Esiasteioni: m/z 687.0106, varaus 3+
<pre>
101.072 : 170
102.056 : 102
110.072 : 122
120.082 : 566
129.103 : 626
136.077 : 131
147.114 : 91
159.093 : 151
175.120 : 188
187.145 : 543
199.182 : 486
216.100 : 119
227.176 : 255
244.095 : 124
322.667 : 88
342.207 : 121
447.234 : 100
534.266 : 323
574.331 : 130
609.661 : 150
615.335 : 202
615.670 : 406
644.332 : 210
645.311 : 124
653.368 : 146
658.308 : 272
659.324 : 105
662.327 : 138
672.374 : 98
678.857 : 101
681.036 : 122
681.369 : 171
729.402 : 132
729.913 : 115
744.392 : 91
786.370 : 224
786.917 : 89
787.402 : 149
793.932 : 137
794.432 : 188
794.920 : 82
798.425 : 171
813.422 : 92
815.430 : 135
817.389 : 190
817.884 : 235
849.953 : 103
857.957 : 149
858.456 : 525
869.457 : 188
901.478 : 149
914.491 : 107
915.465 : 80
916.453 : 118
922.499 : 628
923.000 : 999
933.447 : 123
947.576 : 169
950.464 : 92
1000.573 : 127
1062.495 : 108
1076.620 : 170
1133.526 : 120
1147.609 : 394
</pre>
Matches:
1. NEEAQKIIAEFQSMQHR, very high, 98%
Modified residues: none
Formula: C87H139N27O29S
Mass error: +7.1 ppm
Matched intensity: 19%
Bonds covered: 9 of 16
From protein: Control of competence regulator ComK, YlbF/YmcA (DEACI_2602, A0A8S0WZF5)
Taxon: Acididesulfobacillus acetoxydans
Termini: one end was not made by the enzyme
Ion assignments:
immonium Q	101.072
immonium E	102.056
immonium H	110.072
immonium F	120.082
y1	175.120
a2	216.100
b2	244.095
y5	658.308
y12²⁺	744.392
y6	786.370
b7	813.422
y7	933.447
y8	1062.495
y9	1133.526

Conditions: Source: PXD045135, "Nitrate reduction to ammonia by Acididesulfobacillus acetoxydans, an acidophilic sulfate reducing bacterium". The sample originates from Acididesulfobacillus acetoxydans. Digested with trypsin. Acquisition: HCD on Orbitrap Exploris 480.